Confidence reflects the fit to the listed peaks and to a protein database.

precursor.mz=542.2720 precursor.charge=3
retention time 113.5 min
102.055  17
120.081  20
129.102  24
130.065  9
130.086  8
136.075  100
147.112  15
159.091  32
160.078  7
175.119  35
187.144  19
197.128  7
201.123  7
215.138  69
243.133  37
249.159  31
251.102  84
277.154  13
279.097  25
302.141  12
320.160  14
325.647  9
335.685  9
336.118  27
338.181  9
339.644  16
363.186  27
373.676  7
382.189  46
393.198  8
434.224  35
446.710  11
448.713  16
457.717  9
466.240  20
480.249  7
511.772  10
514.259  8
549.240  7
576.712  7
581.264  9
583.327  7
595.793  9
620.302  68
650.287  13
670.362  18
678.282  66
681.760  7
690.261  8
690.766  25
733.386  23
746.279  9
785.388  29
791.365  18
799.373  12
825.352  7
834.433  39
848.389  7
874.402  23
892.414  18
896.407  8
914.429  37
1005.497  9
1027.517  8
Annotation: 147.112 = y1 +K | 363.186 = y3 +SE | 434.224 = y4 +A | 620.302 = y5 +W | 733.386 = y6 +I | 834.433 = y7 +T | 279.097 = b2 +YD | 549.240 = b4 +RN | 678.282 = b5 +E | 339.644 = b5++ | 791.365 = b6 +I | 892.414 = b7 +T | 446.710 = b7++ | 1005.497 = b8 +I | 129.102 = y1-H2O | 130.086 = y1-NH3 | 302.141 = y5-NH3++ | 874.402 = b7-H2O | 251.102 = a2 | 650.287 = a5 | 187.144 = int. IT-CO | 197.128 = int. IT-H2O | 215.138 = int. IT | 243.133 = int. EI | 102.055 = immonium E | 136.075 = immonium Y | 159.091 = immonium W
Peptide candidates: {"YDRNEITIWASEK": 0.99}
Calculated mass: 1623.7893 Da
Bond coverage: 9 of 12
Protein match: Lysophospholipase D GDPD3 (GDPD3, Q7L5L3)
Protein positions: 169-181
Species: Homo sapiens
Neutral mass: 1623.794 Da

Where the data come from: Organism of origin: Homo sapiens. Digestion was done with trypsin. Fragmentation was done with HCD.